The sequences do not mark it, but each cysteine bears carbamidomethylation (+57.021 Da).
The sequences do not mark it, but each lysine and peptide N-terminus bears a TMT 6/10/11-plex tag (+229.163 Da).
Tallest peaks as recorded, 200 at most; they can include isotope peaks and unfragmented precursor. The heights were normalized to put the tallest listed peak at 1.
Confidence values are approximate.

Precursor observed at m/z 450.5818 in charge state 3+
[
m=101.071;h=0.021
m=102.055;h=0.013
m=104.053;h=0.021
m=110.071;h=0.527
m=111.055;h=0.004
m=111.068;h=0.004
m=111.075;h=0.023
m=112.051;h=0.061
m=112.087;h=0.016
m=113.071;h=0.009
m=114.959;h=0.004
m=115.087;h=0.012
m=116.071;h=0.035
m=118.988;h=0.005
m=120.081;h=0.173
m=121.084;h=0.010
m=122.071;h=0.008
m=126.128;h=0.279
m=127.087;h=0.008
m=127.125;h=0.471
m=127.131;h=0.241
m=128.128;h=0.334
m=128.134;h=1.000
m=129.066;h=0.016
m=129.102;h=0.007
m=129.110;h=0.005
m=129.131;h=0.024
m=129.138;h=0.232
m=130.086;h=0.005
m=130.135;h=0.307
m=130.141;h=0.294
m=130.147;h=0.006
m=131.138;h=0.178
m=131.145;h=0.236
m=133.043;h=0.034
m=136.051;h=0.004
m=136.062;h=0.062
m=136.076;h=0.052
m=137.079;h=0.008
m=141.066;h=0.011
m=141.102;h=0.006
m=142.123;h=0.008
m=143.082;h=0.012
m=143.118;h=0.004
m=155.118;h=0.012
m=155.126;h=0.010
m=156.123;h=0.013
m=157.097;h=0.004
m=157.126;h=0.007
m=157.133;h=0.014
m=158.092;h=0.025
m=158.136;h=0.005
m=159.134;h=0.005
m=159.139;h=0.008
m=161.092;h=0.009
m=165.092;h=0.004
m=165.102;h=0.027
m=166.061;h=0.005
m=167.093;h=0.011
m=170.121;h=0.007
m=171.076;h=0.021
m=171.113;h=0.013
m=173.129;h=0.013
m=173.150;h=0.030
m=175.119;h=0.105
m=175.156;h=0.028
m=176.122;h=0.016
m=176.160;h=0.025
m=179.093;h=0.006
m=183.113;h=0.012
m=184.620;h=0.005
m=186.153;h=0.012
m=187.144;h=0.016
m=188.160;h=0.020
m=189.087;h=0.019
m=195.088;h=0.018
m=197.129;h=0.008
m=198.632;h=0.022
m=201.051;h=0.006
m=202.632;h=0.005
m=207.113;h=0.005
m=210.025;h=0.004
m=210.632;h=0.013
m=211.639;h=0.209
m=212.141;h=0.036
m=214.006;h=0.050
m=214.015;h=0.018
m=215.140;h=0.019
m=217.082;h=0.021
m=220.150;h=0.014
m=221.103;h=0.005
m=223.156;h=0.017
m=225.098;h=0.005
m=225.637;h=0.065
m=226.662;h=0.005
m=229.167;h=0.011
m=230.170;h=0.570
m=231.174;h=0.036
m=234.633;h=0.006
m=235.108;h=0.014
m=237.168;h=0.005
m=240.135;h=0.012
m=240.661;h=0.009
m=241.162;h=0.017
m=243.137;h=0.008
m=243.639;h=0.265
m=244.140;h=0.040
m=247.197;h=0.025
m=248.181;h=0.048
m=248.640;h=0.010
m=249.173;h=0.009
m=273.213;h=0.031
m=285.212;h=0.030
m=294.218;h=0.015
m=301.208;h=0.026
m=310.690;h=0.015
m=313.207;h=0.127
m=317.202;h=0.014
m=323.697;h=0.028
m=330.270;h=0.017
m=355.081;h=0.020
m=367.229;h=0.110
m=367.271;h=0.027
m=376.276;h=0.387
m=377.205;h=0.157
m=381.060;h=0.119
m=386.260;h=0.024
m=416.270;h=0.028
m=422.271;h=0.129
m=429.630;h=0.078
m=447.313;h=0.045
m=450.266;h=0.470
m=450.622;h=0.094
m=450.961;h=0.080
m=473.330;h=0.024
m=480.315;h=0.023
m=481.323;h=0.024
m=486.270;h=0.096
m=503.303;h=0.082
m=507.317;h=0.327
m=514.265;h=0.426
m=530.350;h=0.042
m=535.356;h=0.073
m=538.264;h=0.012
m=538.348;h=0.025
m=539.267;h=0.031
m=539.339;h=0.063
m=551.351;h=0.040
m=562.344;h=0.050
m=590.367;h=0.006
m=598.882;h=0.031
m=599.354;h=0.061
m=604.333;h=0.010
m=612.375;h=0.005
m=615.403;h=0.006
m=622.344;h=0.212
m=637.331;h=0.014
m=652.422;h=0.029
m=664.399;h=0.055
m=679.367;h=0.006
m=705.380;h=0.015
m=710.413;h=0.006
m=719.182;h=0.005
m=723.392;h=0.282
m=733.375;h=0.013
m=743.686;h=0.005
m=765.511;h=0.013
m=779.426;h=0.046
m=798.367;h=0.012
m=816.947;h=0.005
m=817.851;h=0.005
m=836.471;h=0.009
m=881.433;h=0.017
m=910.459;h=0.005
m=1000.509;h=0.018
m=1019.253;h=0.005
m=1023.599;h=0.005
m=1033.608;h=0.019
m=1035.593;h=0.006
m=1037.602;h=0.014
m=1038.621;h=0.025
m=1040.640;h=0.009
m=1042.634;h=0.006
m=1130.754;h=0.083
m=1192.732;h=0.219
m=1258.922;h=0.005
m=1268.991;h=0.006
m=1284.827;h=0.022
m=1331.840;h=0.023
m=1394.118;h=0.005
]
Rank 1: M[Oxidation]HITDMK - very high, 99%
Modified residues: oxidation on M1; Bonds covered: 6 of 6; Protein match: NADH dehydrogenase [ubiquinone] 1 alpha subcomplex subunit 9, mitochondrial (NDUFA9, Q16795); Position in protein: 322-328; Protein's organism: Homo sapiens; Precursor neutral mass: 1348.724 Da; Order not shown by the fragments: none
Identified fragments: 104.053 M immonium, 110.071 H immonium, 111.075 H immonium+i, 126.128 reporter, 127.125 reporter, 127.131 reporter, 128.128 reporter, 128.134 reporter, 129.131 reporter, 129.138 reporter, 130.135 reporter, 130.141 reporter, 130.147 reporter, 131.138 reporter, 131.145 reporter, 230.170 whole tag, 231.174 whole tag+i, 376.276 y1, 377.205 b1, 450.266 b2-CH4SO, 486.270 a2, 507.317 y2, 514.265 b2, 599.354 a3, 604.333 y3-H2O, 622.344 y3, 664.399 b4-CH4SO, 705.380 y4-H2O, 723.392 y4, 779.426 b5-CH4SO, 836.471 y5

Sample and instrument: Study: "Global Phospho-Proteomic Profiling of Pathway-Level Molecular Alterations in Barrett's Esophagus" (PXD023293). The sample was prepared from Homo sapiens. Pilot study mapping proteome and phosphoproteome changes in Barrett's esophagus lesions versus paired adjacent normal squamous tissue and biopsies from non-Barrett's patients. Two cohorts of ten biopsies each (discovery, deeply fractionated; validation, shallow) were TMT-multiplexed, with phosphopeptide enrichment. Sample conditions: material: esophageal biopsy; multiplexed: Barrett's esophagus, paired adjacent normal and non-Barrett's control biopsies. The protease used was trypsin. Mass spectrometer: Q Exactive HF-X. Processing: isotope clusters collapsed and converted to charge 1; other peaks left as measured.